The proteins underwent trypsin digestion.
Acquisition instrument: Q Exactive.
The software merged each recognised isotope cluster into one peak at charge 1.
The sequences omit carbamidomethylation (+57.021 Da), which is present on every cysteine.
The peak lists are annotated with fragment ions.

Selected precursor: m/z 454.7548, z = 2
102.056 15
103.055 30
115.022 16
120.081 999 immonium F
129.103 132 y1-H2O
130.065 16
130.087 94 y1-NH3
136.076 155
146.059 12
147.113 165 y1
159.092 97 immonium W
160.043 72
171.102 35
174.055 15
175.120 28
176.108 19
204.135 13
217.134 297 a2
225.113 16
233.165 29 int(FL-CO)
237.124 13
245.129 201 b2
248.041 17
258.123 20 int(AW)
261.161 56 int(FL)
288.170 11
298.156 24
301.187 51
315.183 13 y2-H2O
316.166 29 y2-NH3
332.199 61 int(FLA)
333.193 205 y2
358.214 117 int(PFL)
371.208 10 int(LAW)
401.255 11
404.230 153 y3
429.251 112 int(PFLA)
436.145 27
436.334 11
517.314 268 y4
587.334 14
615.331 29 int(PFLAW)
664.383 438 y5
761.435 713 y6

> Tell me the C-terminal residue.
Lysine, symbol K.

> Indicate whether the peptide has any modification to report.
No modifications to list.

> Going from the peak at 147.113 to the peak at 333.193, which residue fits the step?
Gap: 186.080 | Match: tryptophan (W) | Residue mass: 186.079

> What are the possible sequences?
FPFLAWK (prob. 99%)

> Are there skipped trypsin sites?
No.

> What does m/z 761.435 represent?
The peak at m/z 761.435 comes from y6, that is, the last 6 residues (PFLAWK), charge 1+.

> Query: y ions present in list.
y1, y2, y3, y4, y5 and y6.

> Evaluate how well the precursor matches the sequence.
theoretical_mz=454.7551; error=-0.6 ppm.